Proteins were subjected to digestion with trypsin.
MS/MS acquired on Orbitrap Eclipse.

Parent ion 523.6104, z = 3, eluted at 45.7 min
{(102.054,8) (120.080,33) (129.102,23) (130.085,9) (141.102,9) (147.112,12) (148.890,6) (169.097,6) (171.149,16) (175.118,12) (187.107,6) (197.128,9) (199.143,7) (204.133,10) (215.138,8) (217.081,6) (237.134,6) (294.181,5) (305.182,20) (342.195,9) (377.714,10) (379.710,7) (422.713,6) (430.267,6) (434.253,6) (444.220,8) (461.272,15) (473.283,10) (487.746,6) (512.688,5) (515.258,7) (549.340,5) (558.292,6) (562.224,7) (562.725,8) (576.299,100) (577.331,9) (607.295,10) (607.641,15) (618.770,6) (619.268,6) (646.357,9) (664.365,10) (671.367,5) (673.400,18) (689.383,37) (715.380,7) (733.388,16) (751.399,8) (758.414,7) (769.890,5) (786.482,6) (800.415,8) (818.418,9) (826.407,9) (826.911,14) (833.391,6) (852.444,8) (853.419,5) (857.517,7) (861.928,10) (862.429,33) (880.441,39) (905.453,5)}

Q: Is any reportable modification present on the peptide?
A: Yes, the peptide carries deamidation on N10.

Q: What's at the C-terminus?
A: K, lysine.

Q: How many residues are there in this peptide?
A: Peptide length = 15 residues.

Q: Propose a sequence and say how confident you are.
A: KITSFSSEIN(+0.98)GVTGK (prob. 99%)

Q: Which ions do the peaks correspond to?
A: E immonium 102.054 | F immonium 120.080 | y1-18 129.102 | y1-17 130.085 | y1 147.112 | y2-17 187.107 | internal IT-18 197.128 | y2 204.133 | internal IT 215.138 | internal SE 217.081 | y3 305.182 | b4 430.267 | y5 461.272 | y10-18^2 487.746 | a5 549.340 | y6-18 558.292 | y6 576.299 | b5 577.331 | b6-18 646.357 | b6 664.365 | y7-18 671.367 | y7 689.383 | b7-18 733.388 | b7 751.399 | y8-18 800.415 | y8 818.418 | a8 852.444 | b8-18 862.429 | b8 880.441 | y9 905.453

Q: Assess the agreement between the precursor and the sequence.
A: We calculate m/z 523.6104, so the error is 0.0 ppm.

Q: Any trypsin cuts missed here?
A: Missed cleavage count: 1; located after K1.

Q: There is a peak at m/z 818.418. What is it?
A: The peak at m/z 818.418 is y8: the last 8 residues (EINGVTGK), charge 1+.